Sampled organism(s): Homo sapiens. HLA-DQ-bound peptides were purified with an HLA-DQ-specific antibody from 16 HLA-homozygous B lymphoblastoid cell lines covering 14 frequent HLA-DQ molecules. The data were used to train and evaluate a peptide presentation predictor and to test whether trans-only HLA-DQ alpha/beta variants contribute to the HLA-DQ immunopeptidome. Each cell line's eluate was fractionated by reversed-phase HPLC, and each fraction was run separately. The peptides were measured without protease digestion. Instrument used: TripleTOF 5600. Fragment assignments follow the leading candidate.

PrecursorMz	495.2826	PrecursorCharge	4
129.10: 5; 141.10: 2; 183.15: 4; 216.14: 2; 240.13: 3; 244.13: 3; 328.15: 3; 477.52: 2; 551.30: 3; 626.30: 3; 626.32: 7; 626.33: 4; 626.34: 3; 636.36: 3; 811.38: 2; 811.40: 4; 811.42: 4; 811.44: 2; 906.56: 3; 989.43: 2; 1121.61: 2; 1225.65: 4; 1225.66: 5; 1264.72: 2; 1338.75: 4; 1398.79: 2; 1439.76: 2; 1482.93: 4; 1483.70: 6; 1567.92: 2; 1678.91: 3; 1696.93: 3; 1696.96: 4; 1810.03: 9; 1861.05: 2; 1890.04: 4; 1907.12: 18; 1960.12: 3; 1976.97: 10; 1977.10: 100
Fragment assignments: {"244.13": "y2 +PQ", "626.33": "y5 +PRE", "811.40": "y7 +GQ", "1225.66": "y11", "1338.75": "y12 +I", "1696.93": "y15 +EKT", "1810.03": "y16 +I", "636.36": "y17^3 +P", "477.52": "y17^4", "1121.61": "y10-NH3", "1678.91": "y15-H2O", "1890.04": "y17-NH3", "141.10": "a2"}
Plausible peptides:
1. APIEKTISKAKGQPREPQ 0.90
Elemental formula: C86H148N26O27 | Intensity explained: 19% | Bond coverage: 8 of 17 | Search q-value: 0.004 | Neutral mass: 1977.101 Da | Order not shown by the fragments: E4-T6, S8-K11, G12-Q13, P14-E16, P17-Q18